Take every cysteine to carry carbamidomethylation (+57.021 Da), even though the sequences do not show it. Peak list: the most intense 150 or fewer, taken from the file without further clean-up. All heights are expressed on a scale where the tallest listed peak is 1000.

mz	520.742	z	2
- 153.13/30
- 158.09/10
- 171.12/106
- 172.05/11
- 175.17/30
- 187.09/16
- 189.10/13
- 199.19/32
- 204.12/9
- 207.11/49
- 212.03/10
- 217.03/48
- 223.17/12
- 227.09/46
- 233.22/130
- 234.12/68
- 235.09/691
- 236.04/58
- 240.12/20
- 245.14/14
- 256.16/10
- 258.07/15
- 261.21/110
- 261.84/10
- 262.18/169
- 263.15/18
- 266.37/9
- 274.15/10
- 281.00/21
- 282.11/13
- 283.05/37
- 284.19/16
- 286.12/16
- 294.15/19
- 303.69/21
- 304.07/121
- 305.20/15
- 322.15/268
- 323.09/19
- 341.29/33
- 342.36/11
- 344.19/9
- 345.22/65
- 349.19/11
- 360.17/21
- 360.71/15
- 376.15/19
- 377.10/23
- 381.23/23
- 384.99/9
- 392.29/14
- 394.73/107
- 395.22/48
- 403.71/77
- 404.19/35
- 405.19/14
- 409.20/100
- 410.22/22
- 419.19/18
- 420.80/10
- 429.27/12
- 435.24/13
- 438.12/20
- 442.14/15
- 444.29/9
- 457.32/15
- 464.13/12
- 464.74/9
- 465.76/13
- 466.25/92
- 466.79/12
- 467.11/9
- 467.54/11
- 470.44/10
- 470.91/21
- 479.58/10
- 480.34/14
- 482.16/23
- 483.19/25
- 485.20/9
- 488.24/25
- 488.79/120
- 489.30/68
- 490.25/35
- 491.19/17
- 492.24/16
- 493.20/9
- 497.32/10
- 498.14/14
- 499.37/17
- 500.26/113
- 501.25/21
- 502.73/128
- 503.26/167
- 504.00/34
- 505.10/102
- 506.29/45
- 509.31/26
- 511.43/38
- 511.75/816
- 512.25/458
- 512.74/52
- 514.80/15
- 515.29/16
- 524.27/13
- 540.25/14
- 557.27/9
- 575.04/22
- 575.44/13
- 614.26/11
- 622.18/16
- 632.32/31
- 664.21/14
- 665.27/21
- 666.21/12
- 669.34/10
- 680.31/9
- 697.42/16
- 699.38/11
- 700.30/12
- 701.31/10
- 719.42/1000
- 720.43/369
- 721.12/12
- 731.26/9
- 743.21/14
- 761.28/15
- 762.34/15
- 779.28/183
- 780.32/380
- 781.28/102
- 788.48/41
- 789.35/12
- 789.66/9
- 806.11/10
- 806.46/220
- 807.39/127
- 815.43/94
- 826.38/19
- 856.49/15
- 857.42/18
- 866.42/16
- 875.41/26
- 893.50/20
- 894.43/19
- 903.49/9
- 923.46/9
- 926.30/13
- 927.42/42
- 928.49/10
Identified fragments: 175.17 y1 +R, 262.18 y2 +S, 409.20 y3 +F, 466.25 y4 +G, 719.42 y7 +PVG, 360.17 y7++, 806.46 y8 +S, 403.71 y8++, 235.09 b2 +M[Oxidation]S, 322.15 b3 +S, 632.32 b7, 779.28 b8 +F, 788.48 y8-H2O, 394.73 y8-H2O++, 875.41 y9-H2O, 217.03 b2-H2O, 304.07 b3-H2O, 500.26 b5-H2O, 207.11 a2, 511.75 prec-H2O++, 410.22 y3 isotope, 501.25 b5-H2O isotope, 720.43 y7 isotope, 789.35 y8-H2O isotope, 807.39 y8 isotope
Peptide: M[Oxidation]SSPVGGFSR - almost certain, 99%
Modified residues: oxidation on M1
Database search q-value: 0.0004
Neutral mass: 1039.469 Da
Order not fixed by the main ion series: M1-S2, P4-G6

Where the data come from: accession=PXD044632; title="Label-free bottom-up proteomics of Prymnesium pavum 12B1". The sample is from Prymnesium parvum. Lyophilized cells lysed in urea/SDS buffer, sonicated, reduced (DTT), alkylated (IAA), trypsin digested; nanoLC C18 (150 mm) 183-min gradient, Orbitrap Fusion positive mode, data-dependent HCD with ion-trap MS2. Experimental condition: strain: 12B1; material: lyophilized cell pellet; extract: tryptic peptides (urea/SDS lysate). Proteins were digested with trypsin. Fragmentation: CID; instrument: Orbitrap Fusion. Fragment masses are of low resolution, good to about 0.5 m/z.